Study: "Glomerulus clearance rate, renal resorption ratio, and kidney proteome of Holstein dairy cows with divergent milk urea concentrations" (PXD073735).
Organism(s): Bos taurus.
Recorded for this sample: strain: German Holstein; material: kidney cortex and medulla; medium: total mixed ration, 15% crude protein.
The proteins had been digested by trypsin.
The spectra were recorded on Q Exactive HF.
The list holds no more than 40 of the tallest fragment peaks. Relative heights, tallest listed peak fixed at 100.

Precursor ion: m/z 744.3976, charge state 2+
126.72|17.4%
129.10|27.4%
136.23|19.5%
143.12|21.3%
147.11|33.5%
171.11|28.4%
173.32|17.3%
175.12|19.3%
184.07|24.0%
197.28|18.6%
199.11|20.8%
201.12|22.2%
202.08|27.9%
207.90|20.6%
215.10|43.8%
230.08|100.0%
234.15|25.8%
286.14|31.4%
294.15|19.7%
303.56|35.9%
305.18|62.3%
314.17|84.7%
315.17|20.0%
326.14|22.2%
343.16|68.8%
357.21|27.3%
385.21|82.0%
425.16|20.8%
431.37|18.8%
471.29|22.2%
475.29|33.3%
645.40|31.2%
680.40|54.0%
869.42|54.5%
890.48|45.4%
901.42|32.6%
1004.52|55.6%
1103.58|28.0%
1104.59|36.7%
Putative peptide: VDVAVNC[+71.0371]AGIAVASK
How sure: confident
Elemental formula: C63H110N18O21S | Protein: 3-hydroxyacyl-CoA dehydrogenase type-2 (HSD17B10, O02691) | Position in protein: 85-99 | Organism: Bos taurus | Neutral mass: 1486.781 Da | Stretches of unproven order: V1-D2, C7-A8, G9-I10, A11-V12
Peak labels: 147.11 y1, 234.15 y2, 305.18 y3, 475.29 y5, 645.40 y7, 890.48 y9, 1004.52 y10, 1103.58 y11, 215.10 b2, 314.17 b3, 385.21 b4, 129.10 y1-H2O, 357.21 a4, 286.14 internal DVA, 1104.59 y11 M+1